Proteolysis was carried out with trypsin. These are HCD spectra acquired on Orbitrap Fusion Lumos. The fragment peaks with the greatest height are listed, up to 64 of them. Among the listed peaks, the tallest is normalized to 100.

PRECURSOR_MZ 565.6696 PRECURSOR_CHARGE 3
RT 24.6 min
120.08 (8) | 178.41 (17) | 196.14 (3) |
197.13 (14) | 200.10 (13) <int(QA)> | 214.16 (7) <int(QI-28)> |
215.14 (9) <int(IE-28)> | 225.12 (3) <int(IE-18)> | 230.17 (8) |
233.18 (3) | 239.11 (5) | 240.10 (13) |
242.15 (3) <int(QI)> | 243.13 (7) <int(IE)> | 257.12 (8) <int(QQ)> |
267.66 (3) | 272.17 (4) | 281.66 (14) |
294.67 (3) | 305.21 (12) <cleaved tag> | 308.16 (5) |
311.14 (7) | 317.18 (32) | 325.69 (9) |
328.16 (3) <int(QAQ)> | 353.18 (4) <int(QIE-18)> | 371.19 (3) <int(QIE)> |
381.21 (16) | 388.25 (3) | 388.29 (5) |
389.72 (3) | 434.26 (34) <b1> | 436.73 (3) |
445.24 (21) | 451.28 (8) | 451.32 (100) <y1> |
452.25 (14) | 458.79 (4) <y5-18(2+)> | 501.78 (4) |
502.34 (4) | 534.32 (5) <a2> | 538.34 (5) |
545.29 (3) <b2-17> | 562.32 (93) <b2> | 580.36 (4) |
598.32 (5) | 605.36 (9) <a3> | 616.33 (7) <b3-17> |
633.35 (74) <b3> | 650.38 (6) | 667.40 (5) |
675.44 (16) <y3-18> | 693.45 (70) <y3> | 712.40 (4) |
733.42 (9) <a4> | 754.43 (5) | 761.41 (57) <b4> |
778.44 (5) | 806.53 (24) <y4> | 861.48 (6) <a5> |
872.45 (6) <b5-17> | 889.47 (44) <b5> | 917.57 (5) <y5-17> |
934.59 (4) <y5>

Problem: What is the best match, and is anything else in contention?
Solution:
1) (tmtpro)-EQAQQIELK(tmtpro) [high, 99%]

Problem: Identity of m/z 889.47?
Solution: The ion at m/z 889.47 is b5, corresponding to the first 5 residues (EQAQQ), charge 1+.

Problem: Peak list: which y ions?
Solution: y1, y3, y4 and y5.

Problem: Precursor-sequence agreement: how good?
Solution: Theory gives m/z 565.6693; the error is then +0.6 ppm.

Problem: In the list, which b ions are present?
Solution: b1, b2, b3, b4 and b5.